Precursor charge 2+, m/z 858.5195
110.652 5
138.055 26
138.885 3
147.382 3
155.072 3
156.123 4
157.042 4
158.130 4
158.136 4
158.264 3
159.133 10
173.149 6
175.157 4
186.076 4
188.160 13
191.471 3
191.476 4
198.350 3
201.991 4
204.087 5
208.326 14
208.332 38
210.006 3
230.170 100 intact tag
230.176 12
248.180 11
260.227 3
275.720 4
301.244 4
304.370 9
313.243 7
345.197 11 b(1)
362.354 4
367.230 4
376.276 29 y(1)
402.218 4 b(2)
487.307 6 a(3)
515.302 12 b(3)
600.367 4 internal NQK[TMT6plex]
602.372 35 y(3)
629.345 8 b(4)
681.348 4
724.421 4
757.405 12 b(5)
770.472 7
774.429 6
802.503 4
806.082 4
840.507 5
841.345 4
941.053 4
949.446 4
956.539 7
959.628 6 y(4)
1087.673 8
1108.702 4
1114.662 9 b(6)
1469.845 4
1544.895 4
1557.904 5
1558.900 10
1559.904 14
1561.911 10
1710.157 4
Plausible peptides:
1) [TMT6plex]-DGLNQK[TMT6plex]PEK[TMT6plex]	high, 99%
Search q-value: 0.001

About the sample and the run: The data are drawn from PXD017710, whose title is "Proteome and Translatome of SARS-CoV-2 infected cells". Taxon: Homo sapiens. Experimental condition: run type: fraction series; material: cells; fraction: 4. Proteolytic enzyme: trypsin. Instrument and fragmentation method: Q Exactive HF, HCD.